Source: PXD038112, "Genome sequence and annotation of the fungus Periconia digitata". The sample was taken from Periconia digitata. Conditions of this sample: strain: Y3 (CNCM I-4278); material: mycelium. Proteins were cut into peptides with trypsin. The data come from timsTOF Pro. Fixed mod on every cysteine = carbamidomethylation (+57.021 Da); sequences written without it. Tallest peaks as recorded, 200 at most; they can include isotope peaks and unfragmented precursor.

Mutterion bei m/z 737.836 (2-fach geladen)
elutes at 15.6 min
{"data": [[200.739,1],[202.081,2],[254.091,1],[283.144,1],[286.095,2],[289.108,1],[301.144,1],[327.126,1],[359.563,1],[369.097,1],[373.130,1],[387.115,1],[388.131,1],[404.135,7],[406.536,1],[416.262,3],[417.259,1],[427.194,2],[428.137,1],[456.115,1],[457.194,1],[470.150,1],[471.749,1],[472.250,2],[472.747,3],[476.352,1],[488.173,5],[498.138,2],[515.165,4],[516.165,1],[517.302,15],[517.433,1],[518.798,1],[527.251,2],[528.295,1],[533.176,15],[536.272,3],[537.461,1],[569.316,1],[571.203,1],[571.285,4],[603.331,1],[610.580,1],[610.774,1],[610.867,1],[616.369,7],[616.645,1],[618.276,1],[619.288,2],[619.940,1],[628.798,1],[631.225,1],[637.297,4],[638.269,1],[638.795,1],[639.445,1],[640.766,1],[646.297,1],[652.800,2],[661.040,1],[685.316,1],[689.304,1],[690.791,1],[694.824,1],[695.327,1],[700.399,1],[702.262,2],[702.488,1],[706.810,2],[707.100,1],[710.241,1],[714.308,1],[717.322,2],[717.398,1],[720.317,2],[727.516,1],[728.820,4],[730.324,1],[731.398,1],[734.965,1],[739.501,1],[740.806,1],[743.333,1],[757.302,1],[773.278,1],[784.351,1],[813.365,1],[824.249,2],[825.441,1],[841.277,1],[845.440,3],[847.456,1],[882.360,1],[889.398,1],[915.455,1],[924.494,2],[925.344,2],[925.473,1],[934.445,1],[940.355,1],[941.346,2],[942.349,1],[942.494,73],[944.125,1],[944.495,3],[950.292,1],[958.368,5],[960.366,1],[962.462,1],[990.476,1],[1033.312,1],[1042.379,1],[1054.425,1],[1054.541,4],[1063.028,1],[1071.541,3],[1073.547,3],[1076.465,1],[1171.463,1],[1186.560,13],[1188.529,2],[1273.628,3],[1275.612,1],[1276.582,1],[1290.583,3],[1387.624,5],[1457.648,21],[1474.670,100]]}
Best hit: SNSDEPNDVTQLR
P(correct): 99%
Other contenders: none found
Mods: none; Theoretical neutral mass: 1473.6696 Da; Share of listed intensity explained: 69%; Cleavages seen: 10 of 12; From protein: CAP-Gly domain-containing protein (PDIGIT_LOCUS2233, A0A9W4U6B8)
Peaks accounted for: [(416.262, "y3"), (517.302, "y4"), (616.369, "y5"), (731.398, "y6"), (845.440, "y7"), (942.494, "y8"), (471.749, "y8(2+)"), (1071.541, "y9"), (536.272, "y9(2+)"), (1186.560, "y10"), (637.297, "y11(2+)"), (1387.624, "y12"), (202.081, "b2"), (289.108, "b3"), (404.135, "b4"), (533.176, "b5"), (958.368, "b9"), (924.494, "y8-18"), (925.473, "y8-17"), (628.798, "y11-17(2+)"), (685.316, "y12-18(2+)"), (387.115, "b4-17"), (515.165, "b5-18"), (841.277, "b8-18"), (940.355, "b9-18"), (941.346, "b9-17"), (1042.379, "b10-17"), (728.820, "precursor-18(2+)"), (1474.670, "precursor"), (327.126, "internal PND"), (516.165, "b5-18 isotope"), (942.349, "b9-17 isotope")]